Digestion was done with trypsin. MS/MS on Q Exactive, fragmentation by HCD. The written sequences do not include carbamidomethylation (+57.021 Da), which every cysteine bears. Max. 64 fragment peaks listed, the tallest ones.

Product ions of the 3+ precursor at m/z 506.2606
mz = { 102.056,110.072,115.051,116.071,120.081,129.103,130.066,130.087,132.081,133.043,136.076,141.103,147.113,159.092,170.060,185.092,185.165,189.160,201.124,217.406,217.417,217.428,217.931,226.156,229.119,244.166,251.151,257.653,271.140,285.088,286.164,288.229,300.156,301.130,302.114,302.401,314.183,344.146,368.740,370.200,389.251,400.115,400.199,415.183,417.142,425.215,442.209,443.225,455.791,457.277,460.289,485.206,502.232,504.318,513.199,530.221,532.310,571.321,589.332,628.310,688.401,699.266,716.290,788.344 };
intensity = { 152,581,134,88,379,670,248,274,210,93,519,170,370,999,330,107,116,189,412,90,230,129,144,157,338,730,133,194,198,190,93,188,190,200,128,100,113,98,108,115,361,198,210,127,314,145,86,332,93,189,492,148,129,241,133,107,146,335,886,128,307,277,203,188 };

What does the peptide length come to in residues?
Number of residues: 12.

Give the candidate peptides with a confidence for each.
WDDIADLVEAK[GG]K [99%]

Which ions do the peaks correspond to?
147.113 y(1) +K; 389.251 y(2) +K[GG]; 460.289 y(3) +A; 589.332 y(4) +E; 688.401 y(5) +V; 302.114 b(2) +WD; 417.142 b(3) +D; 530.221 b(4) +I; 716.290 b(6) +AD; 129.103 y(1)-H2O; 130.087 y(1)-NH3; 571.321 y(4)-H2O; 286.164 y(4)-H2O^2+; 502.232 a(4); 300.156 internal-DIA; 344.146 internal-DDI; 415.183 internal-DDIA; 425.215 internal-EAK[GG]-H2O; 443.225 internal-EAK[GG]; 102.056 imm(E); 159.092 imm(W)